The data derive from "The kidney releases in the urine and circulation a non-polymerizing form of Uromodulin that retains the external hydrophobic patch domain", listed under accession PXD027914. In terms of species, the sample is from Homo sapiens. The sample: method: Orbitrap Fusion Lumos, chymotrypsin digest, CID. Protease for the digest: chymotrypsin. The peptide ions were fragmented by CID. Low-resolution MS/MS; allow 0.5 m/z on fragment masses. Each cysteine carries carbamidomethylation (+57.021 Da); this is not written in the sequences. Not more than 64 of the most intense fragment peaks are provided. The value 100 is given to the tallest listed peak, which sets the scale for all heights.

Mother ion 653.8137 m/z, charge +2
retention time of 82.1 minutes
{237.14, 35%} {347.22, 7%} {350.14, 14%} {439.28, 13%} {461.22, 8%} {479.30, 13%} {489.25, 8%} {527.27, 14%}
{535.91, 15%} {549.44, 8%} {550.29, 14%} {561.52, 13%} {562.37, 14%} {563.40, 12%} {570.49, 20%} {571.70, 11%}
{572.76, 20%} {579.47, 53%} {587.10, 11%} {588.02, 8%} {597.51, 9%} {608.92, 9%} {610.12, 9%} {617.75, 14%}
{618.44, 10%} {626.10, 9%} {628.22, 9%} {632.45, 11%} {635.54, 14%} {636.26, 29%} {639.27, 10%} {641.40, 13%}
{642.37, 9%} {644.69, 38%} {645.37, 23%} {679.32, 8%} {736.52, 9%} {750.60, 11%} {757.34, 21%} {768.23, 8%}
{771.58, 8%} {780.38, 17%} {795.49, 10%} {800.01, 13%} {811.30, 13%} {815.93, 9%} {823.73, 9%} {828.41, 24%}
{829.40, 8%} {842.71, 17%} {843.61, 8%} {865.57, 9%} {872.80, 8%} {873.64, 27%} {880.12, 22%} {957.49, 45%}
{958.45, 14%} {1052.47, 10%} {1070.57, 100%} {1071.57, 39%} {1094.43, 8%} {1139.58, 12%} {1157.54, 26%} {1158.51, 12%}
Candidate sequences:
- VLGEGATEAEISM [near certain]
Modifications: none | Molecular formula: C54H91N13O22S | Monoisotopic mass: 1305.6122 Da | Mass error: +0.5 ppm | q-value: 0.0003
What each peak is:
{237.14, 35%}(y2) {347.22, 7%}(unassigned) {350.14, 14%}(y3) {439.28, 13%}(unassigned) {461.22, 8%}(y4-H2O) {479.30, 13%}(y4) {489.25, 8%}(unassigned) {527.27, 14%}(b6)
{535.91, 15%}(unassigned) {549.44, 8%}(unassigned) {550.29, 14%}(y5) {561.52, 13%}(unassigned) {562.37, 14%}(unassigned) {563.40, 12%}(unassigned) {570.49, 20%}(unassigned) {571.70, 11%}(unassigned)
{572.76, 20%}(unassigned) {579.47, 53%}(unassigned) {587.10, 11%}(unassigned) {588.02, 8%}(unassigned) {597.51, 9%}(unassigned) {608.92, 9%}(unassigned) {610.12, 9%}(unassigned) {617.75, 14%}(unassigned)
{618.44, 10%}(unassigned) {626.10, 9%}(unassigned) {628.22, 9%}(b7) {632.45, 11%}(unassigned) {635.54, 14%}(unassigned) {636.26, 29%}(unassigned) {639.27, 10%}(unassigned) {641.40, 13%}(unassigned)
{642.37, 9%}(unassigned) {644.69, 38%}(precursor-H2O^2) {645.37, 23%}(unassigned) {679.32, 8%}(y6) {736.52, 9%}(unassigned) {750.60, 11%}(unassigned) {757.34, 21%}(b8) {768.23, 8%}(unassigned)
{771.58, 8%}(unassigned) {780.38, 17%}(y7) {795.49, 10%}(unassigned) {800.01, 13%}(unassigned) {811.30, 13%}(unassigned) {815.93, 9%}(unassigned) {823.73, 9%}(unassigned) {828.41, 24%}(b9)
{829.40, 8%}(b9 M+1) {842.71, 17%}(unassigned) {843.61, 8%}(unassigned) {865.57, 9%}(unassigned) {872.80, 8%}(unassigned) {873.64, 27%}(unassigned) {880.12, 22%}(unassigned) {957.49, 45%}(b10)
{958.45, 14%}(b10 M+1) {1052.47, 10%}(b11-H2O) {1070.57, 100%}(b11) {1071.57, 39%}(b11 M+1) {1094.43, 8%}(y11) {1139.58, 12%}(b12-H2O) {1157.54, 26%}(b12) {1158.51, 12%}(b12 M+1)